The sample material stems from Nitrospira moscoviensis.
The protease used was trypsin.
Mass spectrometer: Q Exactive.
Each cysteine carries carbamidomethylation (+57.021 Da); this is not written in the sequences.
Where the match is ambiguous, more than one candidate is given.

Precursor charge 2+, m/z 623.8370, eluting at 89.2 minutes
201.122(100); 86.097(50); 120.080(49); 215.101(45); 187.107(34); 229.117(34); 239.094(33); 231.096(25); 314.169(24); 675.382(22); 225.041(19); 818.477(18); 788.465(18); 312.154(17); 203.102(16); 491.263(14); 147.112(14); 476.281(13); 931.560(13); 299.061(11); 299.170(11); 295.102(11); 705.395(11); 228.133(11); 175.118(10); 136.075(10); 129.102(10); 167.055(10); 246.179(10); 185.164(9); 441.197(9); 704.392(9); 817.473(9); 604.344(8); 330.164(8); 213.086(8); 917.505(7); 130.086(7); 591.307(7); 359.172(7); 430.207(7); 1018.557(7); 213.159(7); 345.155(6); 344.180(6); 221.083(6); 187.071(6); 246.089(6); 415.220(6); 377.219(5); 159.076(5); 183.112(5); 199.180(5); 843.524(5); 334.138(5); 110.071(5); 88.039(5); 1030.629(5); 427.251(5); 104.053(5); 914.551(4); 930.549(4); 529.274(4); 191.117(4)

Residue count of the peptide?
It has 11 residues.

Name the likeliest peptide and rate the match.
DLTELAINMVK
Certainty: 99%

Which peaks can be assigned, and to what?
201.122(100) [a2]; 86.097(50) [imm L/I]; 120.080(49) [?]; 215.101(45) [?]; 187.107(34) [?]; 229.117(34) [b2]; 239.094(33) [?]; 231.096(25) [?]; 314.169(24) [?]; 675.382(22) [y6]; 225.041(19) [?]; 818.477(18) [?]; 788.465(18) [y7]; 312.154(17) [b3-H2O]; 203.102(16) [?]; 491.263(14) [y4]; 147.112(14) [y1]; 476.281(13) [?]; 931.560(13) [?]; 299.061(11) [?]; 299.170(11) [AIN internal]; 295.102(11) [?]; 705.395(11) [?]; 228.133(11) [?]; 175.118(10) [?]; 136.075(10) [?]; 129.102(10) [y1-H2O]; 167.055(10) [?]; 246.179(10) [y2]; 185.164(9) [?]; 441.197(9) [b4-H2O]; 704.392(9) [?]; 817.473(9) [?]; 604.344(8) [y5]; 330.164(8) [b3]; 213.086(8) [?]; 917.505(7) [y8]; 130.086(7) [y1-NH3]; 591.307(7) [?]; 359.172(7) [INM internal]; 430.207(7) [AINM internal]; 1018.557(7) [y9]; 213.159(7) [?]; 345.155(6) [NMV internal]; 344.180(6) [LTE internal]; 221.083(6) [?]; 187.071(6) [?]; 246.089(6) [?]; 415.220(6) [?]; 377.219(5) [y3]; 159.076(5) [?]; 183.112(5) [?]; 199.180(5) [?]; 843.524(5) [?]; 334.138(5) [?]; 110.071(5) [?]; 88.039(5) [a1]; 1030.629(5) [?]; 427.251(5) [?]; 104.053(5) [imm M]; 914.551(4) [?]; 930.549(4) [?]; 529.274(4) [?]; 191.117(4) [?]
Likely co-fragmented peptide: DVVILLDSITR, charge 2, m/z 622.36; its peaks: 175.12 (y1), 215.10 (b2), 314.17 (b3), 427.25 (b4), 476.28 (y4), 591.31 (y5), 704.39 (y6), 817.47 (y7)